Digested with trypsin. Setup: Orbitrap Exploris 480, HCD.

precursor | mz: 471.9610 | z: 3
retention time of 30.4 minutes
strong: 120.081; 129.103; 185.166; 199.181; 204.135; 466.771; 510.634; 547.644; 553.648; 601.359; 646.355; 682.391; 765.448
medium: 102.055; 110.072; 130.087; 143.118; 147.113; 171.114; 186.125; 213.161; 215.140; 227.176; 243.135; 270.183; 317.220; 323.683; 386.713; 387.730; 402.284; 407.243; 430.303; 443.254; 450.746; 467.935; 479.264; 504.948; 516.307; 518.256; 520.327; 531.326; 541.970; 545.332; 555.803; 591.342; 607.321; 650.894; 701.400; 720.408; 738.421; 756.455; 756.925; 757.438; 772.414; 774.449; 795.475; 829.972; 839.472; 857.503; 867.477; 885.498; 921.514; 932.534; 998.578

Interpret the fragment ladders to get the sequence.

The precursor is at m/z 471.9610, its charge is 3+, and its neutral mass is 1412.861 Da.

y series, C-terminal residue first, counted from water plus a proton (19.018):
y1 147.113: +128.095 = K
y2 204.135: +57.022 = G
y3 317.220: +113.085 = L/I
y4 430.303: +113.083 = L/I
y5 545.332: +115.029 = D
y6 682.391: +137.059 = H
y7 795.475: +113.084 = L/I
y8 932.534: +137.059 = H
From the final y ion to the full peptide (MH+): 481.33 = an unresolved gap

b series, reading in from the N-terminus, initial value a proton (1.007):
b2 213.161: +212.154 = maybe L/I + V; order not shown
b3 270.183: +57.022 = G

Given the precursor mass, the b ion at 270.183 and the y ion at 932.534 break bonds that are 212.16 apart: maybe L/I + V; order not shown

From these steps alone: {212.154}G{212.16}HLHDLLGK. Leu and Ile weigh the same, so both are written L.

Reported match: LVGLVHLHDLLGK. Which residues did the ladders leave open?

LV weighs 212.152, for the gap of 212.154.
LV weighs 212.152, for the gap of 212.16.
Total: 1412.850 Da calculated, 1412.861 Da from the precursor.

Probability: 99%
Peaks accounted for: 185.17 (a2), 601.36 (y11++), 129.10 (y1-H2O), 466.77 (y8++), 204.14 (y2), 682.39 (y6), 932.53 (y8), 650.89 (y12++), 795.48 (y7), 110.07 (immonium H), 213.16 (b2), 516.31 (y9++), 147.11 (y1), 430.30 (y4), 317.22 (y3), 270.18 (b3), 407.24 (int GLVH), 186.13 (y2-H2O), 545.33 (y5), 479.26 (int LHDL), 130.09 (y1-NH3)
Probably co-isolated: LIEPLRELFKDEVRK, 4+, precursor 472.03. Ions: 227.18 (b2), 402.28 (y3), 531.33 (y4), 646.36 (y5), 774.45 (y6), 921.51 (y7)